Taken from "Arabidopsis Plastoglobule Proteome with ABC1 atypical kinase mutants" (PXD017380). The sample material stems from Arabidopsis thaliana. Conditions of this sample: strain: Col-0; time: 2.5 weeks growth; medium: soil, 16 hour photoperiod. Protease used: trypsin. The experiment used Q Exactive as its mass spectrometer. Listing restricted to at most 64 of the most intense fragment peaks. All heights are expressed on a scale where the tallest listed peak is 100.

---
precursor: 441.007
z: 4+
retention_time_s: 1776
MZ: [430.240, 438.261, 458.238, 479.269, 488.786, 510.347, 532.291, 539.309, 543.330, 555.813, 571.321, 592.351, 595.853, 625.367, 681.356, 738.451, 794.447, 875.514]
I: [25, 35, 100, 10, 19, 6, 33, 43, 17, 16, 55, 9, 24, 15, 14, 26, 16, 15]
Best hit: RATEIITTHIDILHK
Posterior probability: 0.99
Mods: none
Calculated monoisotopic mass: 1759.9945 Da
Backbone bonds with an ion: 8 of 14
Order not fixed by the main ion series: R1-E4, I12-K15
Peak annotations: a4 at 430.240, y7++ at 438.261, b4 at 458.238, y8++ at 488.786, y4 at 510.347, y9++ at 539.309, a5 at 543.330, b5 at 571.321, y10++ at 595.853, y5 at 625.367, y6 at 738.451, y14-NH3++ at 794.447, y7 at 875.514